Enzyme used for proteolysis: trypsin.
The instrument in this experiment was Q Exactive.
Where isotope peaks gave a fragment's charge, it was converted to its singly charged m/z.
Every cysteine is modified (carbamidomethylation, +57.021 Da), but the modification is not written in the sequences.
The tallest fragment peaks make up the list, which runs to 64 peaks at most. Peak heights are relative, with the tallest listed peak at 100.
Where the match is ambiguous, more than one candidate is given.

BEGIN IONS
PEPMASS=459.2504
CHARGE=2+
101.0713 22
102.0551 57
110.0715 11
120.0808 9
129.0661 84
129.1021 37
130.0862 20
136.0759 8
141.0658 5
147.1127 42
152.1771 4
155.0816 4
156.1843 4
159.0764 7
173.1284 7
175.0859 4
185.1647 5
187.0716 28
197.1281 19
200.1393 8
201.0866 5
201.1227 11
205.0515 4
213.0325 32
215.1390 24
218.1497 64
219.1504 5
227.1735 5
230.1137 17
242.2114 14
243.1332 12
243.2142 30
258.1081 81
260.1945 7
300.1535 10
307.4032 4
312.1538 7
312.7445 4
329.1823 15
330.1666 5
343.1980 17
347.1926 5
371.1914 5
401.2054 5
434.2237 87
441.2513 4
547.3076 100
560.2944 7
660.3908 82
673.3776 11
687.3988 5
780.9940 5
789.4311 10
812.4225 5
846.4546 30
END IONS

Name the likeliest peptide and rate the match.
1) AGEILSEAK (99%)

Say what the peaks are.
147.1127 [y1], 218.1497 [y2], 347.1926 [y3], 434.2237 [y4], 547.3076 [y5], 660.3908 [y6], 789.4311 [y7], 846.4546 [y8], 129.0661 [b2], 258.1081 [b3], 371.1914 [b4], 129.1021 [y1-H2O], 130.0862 [y1-NH3], 200.1393 [y2-H2O], 201.1227 [y2-NH3], 329.1823 [y3-H2O], 330.1666 [y3-NH3], 101.0713 [a2], 230.1137 [a3], 343.1980 [a4], 159.0764 [GE-CO internal], 187.0716 [GE internal], 201.0866 [EA internal], 215.1390 [EI-CO internal], 227.1735 [IL internal], 243.1332 [EI internal], 300.1535 [GEI internal], 401.2054 [LSEA internal], 102.0551 [immonium E], 219.1504 [y2 13C]